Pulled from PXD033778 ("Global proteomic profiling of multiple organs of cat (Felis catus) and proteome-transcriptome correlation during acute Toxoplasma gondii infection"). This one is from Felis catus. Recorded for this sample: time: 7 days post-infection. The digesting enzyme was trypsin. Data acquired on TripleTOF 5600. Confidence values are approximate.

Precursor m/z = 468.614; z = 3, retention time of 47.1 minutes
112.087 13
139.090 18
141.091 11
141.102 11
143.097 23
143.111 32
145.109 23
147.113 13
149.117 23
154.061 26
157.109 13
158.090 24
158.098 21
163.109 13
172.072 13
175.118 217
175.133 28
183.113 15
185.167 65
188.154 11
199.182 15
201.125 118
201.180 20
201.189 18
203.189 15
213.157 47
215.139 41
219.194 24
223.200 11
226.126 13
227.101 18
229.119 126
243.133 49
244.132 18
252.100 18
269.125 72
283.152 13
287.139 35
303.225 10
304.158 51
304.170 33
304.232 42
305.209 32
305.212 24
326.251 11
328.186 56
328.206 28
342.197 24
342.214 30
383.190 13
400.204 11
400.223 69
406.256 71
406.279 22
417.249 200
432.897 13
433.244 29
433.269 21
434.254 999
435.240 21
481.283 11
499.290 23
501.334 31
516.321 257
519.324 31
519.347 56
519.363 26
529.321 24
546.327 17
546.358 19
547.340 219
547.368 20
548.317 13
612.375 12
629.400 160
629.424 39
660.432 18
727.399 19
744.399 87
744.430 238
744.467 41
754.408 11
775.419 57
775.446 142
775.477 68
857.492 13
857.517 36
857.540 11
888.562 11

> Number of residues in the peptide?
Its length is 9 residues.

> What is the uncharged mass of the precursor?
Taking the proton mass 1.00728 off the m/z and then multiplying by 3 gives 1402.820 Da.

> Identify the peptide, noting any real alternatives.
(itraq8)-EIIDLVLER (99%)

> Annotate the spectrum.
434.254 b1 | 516.321 y4 | 744.430 y6 | 547.340 b2 | 175.118 y1 | 417.249 y3 | 629.400 y5 | 775.446 b4 | 229.119 int(ID) | 201.125 int(ID-CO) | 406.256 a1 | 400.223 y3-NH3 | 328.186 int(DLV) | 519.347 a2 | 304.158 y2 | 243.133 int(LE) | 215.139 int(LE-CO) | 857.517 y7 | 287.139 y2-NH3 | 158.090 y1-NH3 | 305.212 whole tag | 529.321 b2-H2O | 499.290 y4-NH3 | 727.399 y6-NH3 | 660.432 b3 | 112.087 immonium R-NH3 | 157.109 y1-H2O | 612.375 y5-NH3

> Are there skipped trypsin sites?
Missed cleavages: none.

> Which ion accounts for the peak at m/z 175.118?
The signal at m/z 175.118 is annotated y1: the last residue (R), charge 1+.